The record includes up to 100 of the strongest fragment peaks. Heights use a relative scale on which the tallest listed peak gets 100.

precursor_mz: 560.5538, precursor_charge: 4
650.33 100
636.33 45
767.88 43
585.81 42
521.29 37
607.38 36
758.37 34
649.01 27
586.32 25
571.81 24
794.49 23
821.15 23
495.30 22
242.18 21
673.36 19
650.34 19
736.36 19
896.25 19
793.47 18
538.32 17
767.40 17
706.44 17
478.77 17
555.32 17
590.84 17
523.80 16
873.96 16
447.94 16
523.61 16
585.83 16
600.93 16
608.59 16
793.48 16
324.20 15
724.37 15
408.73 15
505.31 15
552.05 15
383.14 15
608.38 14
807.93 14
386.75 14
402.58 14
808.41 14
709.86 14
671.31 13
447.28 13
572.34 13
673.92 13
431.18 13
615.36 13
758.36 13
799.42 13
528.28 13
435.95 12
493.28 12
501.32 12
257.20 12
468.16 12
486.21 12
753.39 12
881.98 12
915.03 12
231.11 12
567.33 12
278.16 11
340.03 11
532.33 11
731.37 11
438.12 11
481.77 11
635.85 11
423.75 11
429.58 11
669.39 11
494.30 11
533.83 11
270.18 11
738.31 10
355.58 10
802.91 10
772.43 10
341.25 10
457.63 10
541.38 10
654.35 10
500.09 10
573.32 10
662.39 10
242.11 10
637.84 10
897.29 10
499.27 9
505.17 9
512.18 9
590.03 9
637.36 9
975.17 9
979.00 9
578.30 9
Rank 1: TLRMRGTPAGEEFSVLKSLF
Match probability: 90%
Competing matches: none
Formula: C100H163N27O29S
Calculated mass: 2238.1831 Da
Share of listed intensity explained: 21%
Protein: Serpin I2 (Serpini2, Q9JK88)
Species: Mus musculus
Residues the ladder does not order: T1-T7, P8-G10, K17-S18, L19-F20
What each peak is:
408.73 b(7)²⁺
494.30 y(4)
521.29 b(10)²⁺
585.81 b(11)²⁺
607.38 y(5)
650.33 b(12)²⁺
654.35 b(18)³⁺
706.44 y(6)
758.37 b(14)-H2O²⁺
793.48 y(7)
799.42 b(7)-NH3
808.41 b(15)-NH3²⁺

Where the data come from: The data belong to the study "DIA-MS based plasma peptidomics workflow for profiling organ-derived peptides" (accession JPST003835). The sample is from Mus musculus. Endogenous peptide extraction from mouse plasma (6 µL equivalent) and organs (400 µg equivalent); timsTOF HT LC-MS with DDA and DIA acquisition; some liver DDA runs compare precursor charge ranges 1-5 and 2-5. Recorded for this sample: material: pancreas; extract: endogenous peptide extract. Digestion enzyme: none used. The mass spectrometer used for acquisition was timsTOF HT.